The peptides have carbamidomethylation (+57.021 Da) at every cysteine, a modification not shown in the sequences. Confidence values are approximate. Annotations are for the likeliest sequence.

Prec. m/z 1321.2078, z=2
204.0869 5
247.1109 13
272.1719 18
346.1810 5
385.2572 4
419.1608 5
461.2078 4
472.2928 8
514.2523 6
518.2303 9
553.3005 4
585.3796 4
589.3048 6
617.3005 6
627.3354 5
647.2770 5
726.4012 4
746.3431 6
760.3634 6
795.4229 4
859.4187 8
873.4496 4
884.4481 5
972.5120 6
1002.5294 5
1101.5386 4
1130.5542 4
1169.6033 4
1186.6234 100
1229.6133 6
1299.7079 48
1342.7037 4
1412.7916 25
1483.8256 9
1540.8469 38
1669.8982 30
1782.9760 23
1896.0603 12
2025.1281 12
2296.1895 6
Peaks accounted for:
  272.1719 y2 +PR
  385.2572 y3 +L
  472.2928 y4 +S
  585.3796 y5 +L
  1002.5294 y9
  1186.6234 y11 +PS
  1299.7079 y12 +L
  1412.7916 y13 +I
  1483.8256 y14 +A
  1540.8469 y15 +G
  1669.8982 y16 +E
  1782.9760 y17 +L
  1896.0603 y18 +L
  2025.1281 y19 +E
  2296.1895 y22 +DGV
  247.1109 b2 +VM(ox)
  346.1810 b3 +V
  461.2078 b4 +D
  518.2303 b5 +G
  617.3005 b6 +V
  746.3431 b7 +E
  859.4187 b8 +L
  972.5120 b9 +L
  1101.5386 b10 +E
  1229.6133 b12 +GA
  1342.7037 b13 +I
  1169.6033 y11-NH3
  553.3005 b6-CH4SO
  795.4229 b8-CH4SO
  589.3048 a6
  419.1608 internal M(ox)VDG
Best candidate: VM(ox)VDGVELLEGAILPSGSSWLSLPR (0.99)
Monoisotopic mass: 2640.3833 Da
Precursor error: +6.7 ppm
Explained intensity: 91%
Bond coverage: 18 of 24
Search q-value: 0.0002
From protein: Vitellogenin A (VgA, A0A1L5LBJ0)
Protein positions: 1098-1122
Precursor neutral mass: 2640.401 Da

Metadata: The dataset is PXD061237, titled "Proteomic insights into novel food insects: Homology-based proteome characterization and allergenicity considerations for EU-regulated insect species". Sample conditions: material: dried whole insect powder. Protease used: trypsin. Note that the instrument was Q Exactive HF.